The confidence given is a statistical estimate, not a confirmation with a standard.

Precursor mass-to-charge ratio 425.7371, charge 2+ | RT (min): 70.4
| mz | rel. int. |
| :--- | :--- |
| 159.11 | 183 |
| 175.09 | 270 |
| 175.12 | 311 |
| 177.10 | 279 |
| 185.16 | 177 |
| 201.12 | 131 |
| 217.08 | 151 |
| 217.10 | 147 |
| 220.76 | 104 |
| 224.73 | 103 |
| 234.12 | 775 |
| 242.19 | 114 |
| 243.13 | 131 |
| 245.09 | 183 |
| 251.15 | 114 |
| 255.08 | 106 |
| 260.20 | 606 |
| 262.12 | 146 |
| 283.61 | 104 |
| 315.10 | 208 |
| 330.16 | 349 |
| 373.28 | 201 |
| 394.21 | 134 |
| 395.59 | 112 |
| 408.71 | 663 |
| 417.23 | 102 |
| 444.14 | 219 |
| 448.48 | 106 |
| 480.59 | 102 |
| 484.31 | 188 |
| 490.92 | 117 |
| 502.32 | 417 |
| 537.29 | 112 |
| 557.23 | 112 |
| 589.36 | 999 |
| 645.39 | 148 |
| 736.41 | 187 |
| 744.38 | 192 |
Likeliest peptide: NFSEILK [99%]
Modified residues: none | Formula: C39H63N9O12 | Calculated monoisotopic mass: 849.4596 Da | Precursor mass error: +0.0 ppm | Intensity explained: 52% | Cleavages seen: 5 of 6 | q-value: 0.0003 | Source protein: CRISPR type III-associated protein domain-containing protein (aq_380, O66701) | Protein positions: 114-120 | Organism: Aquifex aeolicus | Precursor neutral mass: 849.460 Da | Residues the ladder does not order: L6-K7
Peak identities: 589.36 y5, 234.12 a2, 260.20 y2, 502.32 y4, 330.16 int. SEI, 373.28 y3, 484.31 y4-H2O, 736.41 y6, 245.09 b2-NH3, 217.08 int. SE, 262.12 b2, 243.13 int. EI, 242.19 y2-H2O, 417.23 prec-NH3²⁺

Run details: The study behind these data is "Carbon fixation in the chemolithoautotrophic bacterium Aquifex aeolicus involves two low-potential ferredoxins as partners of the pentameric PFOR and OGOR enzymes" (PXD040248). Material from Aquifex aeolicus was analysed. Conditions of this sample: strain: VF5; material: cells; medium: SME mineral medium with H2/CO2 and thiosulfate; time: late exponential phase; extract: soluble fraction. Enzyme used for proteolysis: trypsin. Which instrument and fragmentation? Q Exactive and HCD.